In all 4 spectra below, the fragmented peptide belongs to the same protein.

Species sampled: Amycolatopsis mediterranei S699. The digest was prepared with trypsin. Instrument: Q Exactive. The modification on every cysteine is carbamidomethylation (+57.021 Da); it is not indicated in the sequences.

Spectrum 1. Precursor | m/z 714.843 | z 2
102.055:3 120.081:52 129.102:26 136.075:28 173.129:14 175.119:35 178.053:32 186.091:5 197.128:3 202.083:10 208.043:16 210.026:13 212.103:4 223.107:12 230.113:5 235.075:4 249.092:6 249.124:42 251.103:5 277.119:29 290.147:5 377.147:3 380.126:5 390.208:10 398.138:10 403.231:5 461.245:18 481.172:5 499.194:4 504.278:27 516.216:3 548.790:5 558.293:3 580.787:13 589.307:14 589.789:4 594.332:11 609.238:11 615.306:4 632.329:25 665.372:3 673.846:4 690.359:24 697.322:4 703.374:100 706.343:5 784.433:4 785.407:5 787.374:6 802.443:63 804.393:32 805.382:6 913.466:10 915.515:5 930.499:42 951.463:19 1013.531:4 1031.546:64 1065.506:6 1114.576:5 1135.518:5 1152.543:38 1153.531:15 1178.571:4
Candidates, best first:
* YSM(+15.99)TQVAQTLDR, secure
Marked peaks:
immonium Y 136.075
y1 175.119
TQ-18 internal 212.103
a2 223.107
TQ internal 230.113
SM(+15.99) internal 235.075
M(+15.99)T internal 249.092
b2 251.103
y2 290.147
M(+15.99)TQ internal 377.147
b3-18 380.126
b3 398.138
y3 403.231
b4-18 481.172
y4 504.278
y10-18^2+ 580.787
y10^2+ 589.789
b5-18 609.238
y5-17 615.306
y5 632.329
y6 703.374
y7-18 784.433
y7-17 785.407
y7 802.443
y8-17 913.466
y8 930.499
y9-18 1013.531
y9 1031.546
y10 1178.571
Likely co-fragmented peptide: FESNFNTQATNR (2+, m/z 714.82): b2 277.119, y3 390.208, y4 461.245, y5 589.307, y7 804.393, y8 951.463, y9 1065.506, y10 1152.543

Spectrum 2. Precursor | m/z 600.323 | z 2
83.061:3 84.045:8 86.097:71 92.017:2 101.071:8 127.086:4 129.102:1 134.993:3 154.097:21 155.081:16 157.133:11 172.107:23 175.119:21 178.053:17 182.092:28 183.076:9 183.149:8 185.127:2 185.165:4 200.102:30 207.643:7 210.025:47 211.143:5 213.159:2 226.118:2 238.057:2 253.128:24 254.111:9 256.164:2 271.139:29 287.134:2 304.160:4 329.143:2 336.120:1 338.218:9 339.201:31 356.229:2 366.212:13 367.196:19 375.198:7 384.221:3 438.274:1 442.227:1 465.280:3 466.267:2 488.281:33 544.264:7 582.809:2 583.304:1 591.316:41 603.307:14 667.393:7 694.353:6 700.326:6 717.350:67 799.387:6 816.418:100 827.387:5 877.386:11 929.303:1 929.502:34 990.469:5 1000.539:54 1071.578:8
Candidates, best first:
* QAAIVNDLAER, secure
Marked peaks:
immonium E-18 84.045
immonium L/I 86.097
a1 101.071
AI-28 internal 157.133
a2 172.107
y1 175.119
b2-18 182.092
b2-17 183.076
AI internal 185.127
IV-28 internal 185.165
b2 200.102
IV internal 213.159
b3-18 253.128
b3-17 254.111
AAI internal 256.164
b3 271.139
y2-17 287.134
y2 304.160
VND internal 329.143
a4 356.229
b4-18 366.212
b4-17 367.196
y3 375.198
b4 384.221
IVND internal 442.227
b5-18 465.280
b5-17 466.267
y4 488.281
parent-18^2+ 591.316
y5 603.307
b7-18 694.353
y6-17 700.326
y6 717.350
y7-17 799.387
y7 816.418
y8 929.502
y9 1000.539
y10 1071.578

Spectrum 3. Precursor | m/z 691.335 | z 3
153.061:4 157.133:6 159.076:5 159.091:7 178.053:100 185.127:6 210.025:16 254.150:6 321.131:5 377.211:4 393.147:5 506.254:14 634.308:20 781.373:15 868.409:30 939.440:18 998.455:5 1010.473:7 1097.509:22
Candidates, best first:
* ASLTTDSWLSAASFQETTR, secure
Marked peaks:
b2 159.076
immonium W 159.091
b3-18 254.150
y3 377.211
y4 506.254
y5 634.308
y6 781.373
y7 868.409
y8 939.440
y9 1010.473
y10 1097.509

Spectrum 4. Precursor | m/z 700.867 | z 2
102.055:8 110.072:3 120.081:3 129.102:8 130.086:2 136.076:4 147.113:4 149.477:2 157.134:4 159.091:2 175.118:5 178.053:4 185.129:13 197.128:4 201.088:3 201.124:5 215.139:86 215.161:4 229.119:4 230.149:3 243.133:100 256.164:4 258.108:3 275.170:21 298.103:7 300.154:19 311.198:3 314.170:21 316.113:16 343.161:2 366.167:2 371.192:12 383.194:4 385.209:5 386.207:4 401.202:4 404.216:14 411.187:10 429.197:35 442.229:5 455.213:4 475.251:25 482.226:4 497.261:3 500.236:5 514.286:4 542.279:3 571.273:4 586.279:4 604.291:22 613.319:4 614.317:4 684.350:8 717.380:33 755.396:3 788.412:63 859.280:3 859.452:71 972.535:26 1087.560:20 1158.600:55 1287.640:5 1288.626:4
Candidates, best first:
* LEADLAALEAEGAK, secure
Marked peaks:
immonium E 102.055
y1-18 129.102
y1-17 130.086
y1 147.113
LA-28 internal 157.134
LA internal 185.129
EA internal 201.088
y2-17 201.124
a2 215.139
DL internal 229.119
b2 243.133
LAA internal 256.164
AEG internal 258.108
y3 275.170
EAD-18 internal 298.103
ADL internal 300.154
b3 314.170
EAD internal 316.113
ADLA internal 371.192
AALE internal 385.209
y4-18 386.207
a4 401.202
y4 404.216
b4-18 411.187
b4 429.197
y5 475.251
a5 514.286
b5 542.279
y6-18 586.279
y6 604.291
b6 613.319
b7 684.350
y7 717.380
y8 788.412
y9 859.452
y10 972.535
y11 1087.560
y12 1158.600
y13 1287.640

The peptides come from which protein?
DNA-directed RNA polymerase subunit beta' (rpoC, A0A9R0U633).

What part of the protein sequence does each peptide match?
LEADLAALEAEGAK (177-190), QAAIVNDLAER (682-692), YSMTQVAQTLDR (693-704), ASLTTDSWLSAASFQETTR (1198-1216).

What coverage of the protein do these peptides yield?
Out of 1303 residues, 56; that is 4%.